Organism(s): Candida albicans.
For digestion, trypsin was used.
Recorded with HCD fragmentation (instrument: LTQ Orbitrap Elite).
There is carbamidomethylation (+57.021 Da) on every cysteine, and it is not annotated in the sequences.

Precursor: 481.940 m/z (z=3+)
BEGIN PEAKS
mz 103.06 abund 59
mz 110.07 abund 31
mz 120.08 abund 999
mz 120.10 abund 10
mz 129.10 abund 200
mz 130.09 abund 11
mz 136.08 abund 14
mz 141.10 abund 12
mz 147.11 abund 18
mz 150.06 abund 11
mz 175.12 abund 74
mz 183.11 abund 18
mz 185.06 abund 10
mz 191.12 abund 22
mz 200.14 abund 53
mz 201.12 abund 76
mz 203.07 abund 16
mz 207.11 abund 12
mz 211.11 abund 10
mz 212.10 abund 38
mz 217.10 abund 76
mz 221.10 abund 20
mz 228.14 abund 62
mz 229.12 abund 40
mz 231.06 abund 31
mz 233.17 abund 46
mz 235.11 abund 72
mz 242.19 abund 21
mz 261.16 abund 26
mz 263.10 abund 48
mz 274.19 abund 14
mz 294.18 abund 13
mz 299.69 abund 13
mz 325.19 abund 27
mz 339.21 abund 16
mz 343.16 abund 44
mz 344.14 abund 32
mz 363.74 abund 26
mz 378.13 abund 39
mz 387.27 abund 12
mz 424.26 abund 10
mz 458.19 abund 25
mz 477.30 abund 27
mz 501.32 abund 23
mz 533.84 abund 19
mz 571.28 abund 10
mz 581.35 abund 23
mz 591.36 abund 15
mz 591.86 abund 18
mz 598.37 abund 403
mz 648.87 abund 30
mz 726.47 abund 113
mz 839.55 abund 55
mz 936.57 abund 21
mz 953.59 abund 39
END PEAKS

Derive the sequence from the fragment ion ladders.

Precursor m/z 481.940, charge 3+, neutral mass 1442.798 Da.

Start at 19.018 (water plus a proton) and follow the y series from the C-terminus:
y1 175.12: +156.10 = R
y2 274.19: +99.07 = V
y3 387.27: +113.08 = L/I
y4 501.32: +114.05 = N
y5 598.37: +97.05 = P
y6 726.47: +128.10 = K
y7 839.55: +113.08 = L/I
y8 953.59: +114.04 = N
From the final y ion to the full peptide (MH+): 490.22 = a gap of unknown composition

b series from the N-terminal end, starting value H+ (1.007):
b2 263.10: +262.09 = a gap that could be D + F, or M + M
b3 378.13: +115.03 = D

Joining the ladders at b 378.13 and y 953.59: 113.09 = L/I

Combined: [262.09 Da]DLNLKPNLVR. These steps give only the mass of each gap. L stands for leucine or isoleucine, which have the same mass.

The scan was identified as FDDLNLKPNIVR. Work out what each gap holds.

262.09 Da is FD, whose residues add up to 262.095.
The peptide's calculated mass is 1442.788 Da.

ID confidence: secure
Fragment matches: 175.12 y1, 274.19 y2, 387.27 y3, 501.32 y4, 598.37 y5, 299.69 y5^2, 726.47 y6, 363.74 y6^2, 839.55 y7, 953.59 y8, 477.30 y8^2, 533.84 y9^2, 591.36 y10^2, 648.87 y11^2, 263.10 b2, 378.13 b3, 581.35 y5-NH3, 936.57 y8-NH3, 235.11 a2, 200.14 internal LN-CO, 201.12 internal DL-CO, 203.07 internal DD-CO, 212.10 internal PN, 228.14 internal LN, 229.12 internal DL, 231.06 internal DD, 242.19 internal LK, 325.19 internal PNI, 343.16 internal DLN, 344.14 internal DDL, 424.26 internal PNIV, 458.19 internal DDLN, 120.08 immonium F, 591.86 y10^2 M+1